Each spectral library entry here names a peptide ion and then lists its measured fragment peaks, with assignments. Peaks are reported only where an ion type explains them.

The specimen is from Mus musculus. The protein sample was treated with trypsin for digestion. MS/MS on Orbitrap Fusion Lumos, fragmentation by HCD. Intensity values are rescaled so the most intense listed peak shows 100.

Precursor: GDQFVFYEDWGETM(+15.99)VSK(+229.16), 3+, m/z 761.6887
[120.081, 19] <imm. F>
[136.076, 20] <imm. Y>
[159.091, 19] <imm. W>
[173.055, 12] <b(2)>
[219.149, 10] <int. FV-CO>
[230.170, 17] <cleaved tag>
[244.093, 6] <int. DQ>
[247.144, 9] <int. FV>
[249.090, 6] <int. TM(+15.99)>
[283.144, 19] <int. FY-CO>
[293.113, 7] <int. YE>
[301.114, 28] <b(3)>
[311.139, 8] <int. FY>
[376.276, 34] <y(1)>
[408.140, 10] <int. YED>
[420.188, 8] <a(4)>
[448.183, 14] <b(4)>
[463.308, 100] <y(2)>
[562.376, 54] <y(3)>
[645.413, 21] <y(4)-CH4SO>
[709.411, 9] <y(4)>
[746.461, 22] <y(5)-CH4SO>
[810.458, 11] <y(5)>
[875.503, 8] <y(6)-CH4SO>
[932.524, 23] <y(7)-CH4SO>
[996.522, 9] <y(7)>
[1118.604, 5] <y(8)-CH4SO>
Chance of being right: 0.99